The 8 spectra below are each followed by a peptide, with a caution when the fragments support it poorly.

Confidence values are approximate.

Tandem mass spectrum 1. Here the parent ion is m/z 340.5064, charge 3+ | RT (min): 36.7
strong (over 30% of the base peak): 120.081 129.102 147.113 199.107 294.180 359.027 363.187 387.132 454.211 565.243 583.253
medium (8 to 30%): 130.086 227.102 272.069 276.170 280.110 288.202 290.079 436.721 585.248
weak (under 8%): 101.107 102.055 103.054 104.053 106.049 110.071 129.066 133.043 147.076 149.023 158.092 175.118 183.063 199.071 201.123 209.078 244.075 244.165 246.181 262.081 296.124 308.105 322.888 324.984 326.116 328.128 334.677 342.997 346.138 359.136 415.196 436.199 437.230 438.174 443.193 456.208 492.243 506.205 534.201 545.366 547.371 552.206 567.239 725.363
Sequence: FFGH[Carbamidomethyl]GELR
Estimated confidence: 65%
Also possible: FFGHGE[Carbamidomethyl]LR, probability 5%; another sequence or form, probability 30%
Peaks accounted for under the best match: {"y1": 175.118, "y2": 288.202, "y5++": 334.677, "y6": 725.363, "y6++": 363.187, "y7++": 436.721, "y1-NH3": 158.092, "int(GH[Carbamidomethyl]GE)": 438.174, "Imm-E": 102.055, "Imm-H": 110.071, "Imm-F": 120.081}

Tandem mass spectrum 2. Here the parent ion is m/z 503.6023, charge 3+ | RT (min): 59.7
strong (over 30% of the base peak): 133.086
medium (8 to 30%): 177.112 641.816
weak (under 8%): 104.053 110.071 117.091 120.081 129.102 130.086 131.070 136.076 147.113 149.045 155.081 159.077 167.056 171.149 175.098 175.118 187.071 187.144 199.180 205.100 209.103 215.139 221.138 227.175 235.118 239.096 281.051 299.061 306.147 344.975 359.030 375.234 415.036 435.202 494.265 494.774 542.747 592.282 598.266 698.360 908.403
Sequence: IIVVSDEVAADTVR + a sodium ion in place of a proton (+21.982 Da) (site open)
Estimated confidence: 40%
Also possible: another sequence or form, probability 60%
Peaks accounted for: {"y1": 175.118, "y3": 375.234, "y10++": 542.747, "y11++": 592.282, "y12++": 641.816, "y13++": 698.360, "b2": 227.175, "a2": 199.180}

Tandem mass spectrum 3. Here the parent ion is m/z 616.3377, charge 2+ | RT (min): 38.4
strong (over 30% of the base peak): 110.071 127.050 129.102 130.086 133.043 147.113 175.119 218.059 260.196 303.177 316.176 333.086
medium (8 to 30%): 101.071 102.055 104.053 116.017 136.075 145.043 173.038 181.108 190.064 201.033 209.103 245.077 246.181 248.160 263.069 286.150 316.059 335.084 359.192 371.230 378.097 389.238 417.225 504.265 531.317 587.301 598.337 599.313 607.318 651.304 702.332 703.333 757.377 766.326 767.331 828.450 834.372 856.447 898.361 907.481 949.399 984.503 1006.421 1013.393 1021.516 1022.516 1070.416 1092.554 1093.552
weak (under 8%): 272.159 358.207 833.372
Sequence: HPVT[Dehydrated]PWGVQTK
Estimated confidence: 75%
Also possible: another sequence or form, probability 25%
Peaks accounted for: {"y1": 147.113, "y2": 248.160, "b4": 417.225, "b7": 757.377, "b8": 856.447, "b9": 984.503, "y1-H2O": 129.102, "y1-NH3": 130.086, "y3-H2O": 358.207, "y3-NH3": 359.192, "b3-H2O": 316.176, "a8": 828.450, "Imm-Q": 101.071, "Imm-H": 110.071}

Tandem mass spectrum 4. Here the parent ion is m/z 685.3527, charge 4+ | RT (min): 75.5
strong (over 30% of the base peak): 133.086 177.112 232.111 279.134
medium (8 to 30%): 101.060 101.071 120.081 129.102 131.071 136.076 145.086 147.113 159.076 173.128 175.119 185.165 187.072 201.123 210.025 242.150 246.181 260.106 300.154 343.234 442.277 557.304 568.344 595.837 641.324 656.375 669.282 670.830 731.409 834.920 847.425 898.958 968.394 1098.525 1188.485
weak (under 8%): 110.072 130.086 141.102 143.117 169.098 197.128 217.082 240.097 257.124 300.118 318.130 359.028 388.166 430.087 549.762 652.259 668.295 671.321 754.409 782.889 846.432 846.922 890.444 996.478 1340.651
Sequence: GELVTVSETLQQILEN[Deamidated]HDYPQPVK
Estimated confidence: 85%
Also possible: another sequence or form, probability 15%
Mods: deamidation on N16
Chemical formula: C121H192N30O42
Precursor error: +0.2 ppm
Order not fixed by the main ion series: G1-E2, V4-I13, L14-E15, N16-H17, P20-Q21
Peaks accounted for: {"y1": 147.113, "y2": 246.181, "y3": 343.234, "y5": 568.344, "y6": 731.409, "y7": 846.432, "y9": 1098.525, "y9++": 549.762, "y11": 1340.651, "y11++": 670.830, "b2": 187.072, "b3": 300.154, "y1-H2O": 129.102, "y1-NH3": 130.086, "y13-NH3++": 782.889, "y14-NH3++": 846.922, "a2": 159.076, "int(SET-H2O)": 300.118, "int(SET)": 318.130, "Imm-Q": 101.071, "Imm-H": 110.072, "Imm-Y": 136.076, "y14-NH3++ M+1": 847.425}

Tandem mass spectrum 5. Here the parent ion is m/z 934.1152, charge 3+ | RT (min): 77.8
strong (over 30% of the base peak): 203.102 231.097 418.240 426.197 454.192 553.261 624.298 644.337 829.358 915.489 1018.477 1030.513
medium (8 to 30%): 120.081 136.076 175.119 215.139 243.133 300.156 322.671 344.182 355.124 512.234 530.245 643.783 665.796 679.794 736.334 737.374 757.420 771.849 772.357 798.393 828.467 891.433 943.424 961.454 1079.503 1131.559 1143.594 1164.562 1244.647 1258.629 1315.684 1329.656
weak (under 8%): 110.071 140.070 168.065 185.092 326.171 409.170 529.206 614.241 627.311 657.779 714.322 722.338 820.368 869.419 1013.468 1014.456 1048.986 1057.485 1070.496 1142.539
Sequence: TELEGIFNDSTLLADLDSALPEGSVR, carrying a potassium ion in place of a proton (+37.956 Da) at an undetermined site
Estimated confidence: 90%
Peaks accounted for: {"y1": 175.119, "y4": 418.240, "y6": 644.337, "y6++": 322.671, "y7": 757.420, "y9": 915.489, "y10": 1030.513, "y11": 1143.594, "y12": 1258.629, "y13": 1329.656, "y20++": 1079.503, "y22++": 1164.562, "b2": 231.097, "b3": 344.182, "b5": 530.245, "y6-NH3": 627.311, "y20-H2O++": 1070.496, "b3-H2O": 326.171, "b5-H2O": 512.234, "a2": 203.102, "int(TL)": 215.139, "int(EL)": 243.133, "int(LEG)": 300.156, "Imm-F": 120.081}

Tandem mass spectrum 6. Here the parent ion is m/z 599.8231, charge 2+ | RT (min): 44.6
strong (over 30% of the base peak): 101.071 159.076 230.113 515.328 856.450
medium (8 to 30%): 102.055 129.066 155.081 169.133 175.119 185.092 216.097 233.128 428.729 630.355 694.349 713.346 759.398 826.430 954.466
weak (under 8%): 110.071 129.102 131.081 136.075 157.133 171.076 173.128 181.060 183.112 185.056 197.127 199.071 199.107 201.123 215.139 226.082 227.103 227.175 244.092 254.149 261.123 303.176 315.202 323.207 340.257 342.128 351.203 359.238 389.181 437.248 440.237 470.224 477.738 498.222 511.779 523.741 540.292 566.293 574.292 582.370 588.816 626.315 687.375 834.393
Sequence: TGALPEDGVIAR
Estimated confidence: 99%
Mods: none
Chemical formula: C51H87N15O18
Precursor error: -3.1 ppm
Order not fixed by the main ion series: T1-G2, G8-V9, I10-A11
Peaks accounted for: {"y1": 175.119, "y3": 359.238, "y5": 515.328, "y6": 630.355, "y7": 759.398, "y8": 856.450, "y8++": 428.729, "b2": 159.076, "b3": 230.113, "y10-H2O++": 511.779, "y11-H2O++": 540.292, "a2": 131.081, "int(GA-CO)": 101.071, "int(GA)": 129.066, "int(PE-CO)": 199.107, "int(PE)": 227.103, "int(PED)": 342.128, "int(PEDGV)": 498.222, "Imm-E": 102.055}

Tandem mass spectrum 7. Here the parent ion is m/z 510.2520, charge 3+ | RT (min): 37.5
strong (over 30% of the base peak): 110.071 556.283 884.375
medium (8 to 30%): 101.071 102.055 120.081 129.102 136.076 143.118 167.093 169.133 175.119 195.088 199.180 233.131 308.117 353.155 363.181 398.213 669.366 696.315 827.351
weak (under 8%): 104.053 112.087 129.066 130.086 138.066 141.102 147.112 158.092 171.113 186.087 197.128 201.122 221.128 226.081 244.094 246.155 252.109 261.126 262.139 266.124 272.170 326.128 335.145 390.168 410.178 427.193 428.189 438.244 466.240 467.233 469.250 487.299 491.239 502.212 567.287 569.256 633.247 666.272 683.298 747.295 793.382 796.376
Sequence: M[Oxidation]LEDQNLISAH[Carbamidomethyl]GK
Estimated confidence: 75%
Also possible: another sequence or form, probability 25%
Peaks accounted for: {"y1": 147.112, "y3": 398.213, "y4": 469.250, "y5": 556.283, "y6": 669.366, "b2": 261.126, "b3": 390.168, "b5": 633.247, "b6": 747.295, "y1-H2O": 129.102, "y1-NH3": 130.086, "b2-CH4SO": 197.128, "b5-CH4SO": 569.256, "b6-CH4SO": 683.298, "b7-CH4SO": 796.376, "a2": 233.131, "int(SAH[Carbamidomethyl]-H2O)": 335.145, "int(SAH[Carbamidomethyl])": 353.155, "int(SAH[Carbamidomethyl]G)": 410.178, "int(ISAH[Carbamidomethyl])": 466.240, "Imm-Q": 101.071, "Imm-E": 102.055, "Imm-M": 104.053, "Imm-H": 110.071}

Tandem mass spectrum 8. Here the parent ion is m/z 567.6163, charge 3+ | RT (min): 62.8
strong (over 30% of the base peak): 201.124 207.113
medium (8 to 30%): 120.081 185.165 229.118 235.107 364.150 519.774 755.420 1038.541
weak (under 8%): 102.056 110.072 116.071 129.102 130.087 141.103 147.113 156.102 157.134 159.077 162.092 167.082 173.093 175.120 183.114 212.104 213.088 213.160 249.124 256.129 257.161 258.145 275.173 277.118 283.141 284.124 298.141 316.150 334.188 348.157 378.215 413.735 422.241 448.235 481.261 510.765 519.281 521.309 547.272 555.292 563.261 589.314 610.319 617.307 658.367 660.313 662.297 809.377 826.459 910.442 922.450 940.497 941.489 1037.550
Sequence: DISFEAPN[Deamidated]APHVFQK
Estimated confidence: 98%
Mods: deamidation on N8
Chemical formula: C78H113N19O24
Precursor error: +3.8 ppm
Order not fixed by the main ion series: D1-I2, F4-E5
Peaks accounted for: {"y1": 147.113, "y2": 275.173, "y3": 422.241, "y4": 521.309, "y5": 658.367, "y6": 755.420, "y6++": 378.215, "y7": 826.459, "y7++": 413.735, "y8": 941.489, "y9": 1038.541, "y9++": 519.774, "y10++": 555.292, "b2": 229.118, "b3": 316.150, "y1-H2O": 129.102, "y1-NH3": 130.087, "y2-H2O": 257.161, "y2-NH3": 258.145, "b3-H2O": 298.141, "a2": 201.124, "int(SF-CO)": 207.113, "int(PN[Deamidated])": 213.088, "int(SF)": 235.107, "int(FE-CO)": 249.124, "int(FE)": 277.118, "int(APN[Deamidated])": 284.124, "int(PHV)": 334.188, "int(FEA)": 348.157, "int(SFE)": 364.150, "int(PN[Deamidated]APHV)": 617.307, "Imm-E": 102.056, "Imm-H": 110.072, "Imm-F": 120.081}

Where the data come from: For digestion, trypsin was used. The instrument in this experiment was Q Exactive HF; ions were fragmented by HCD.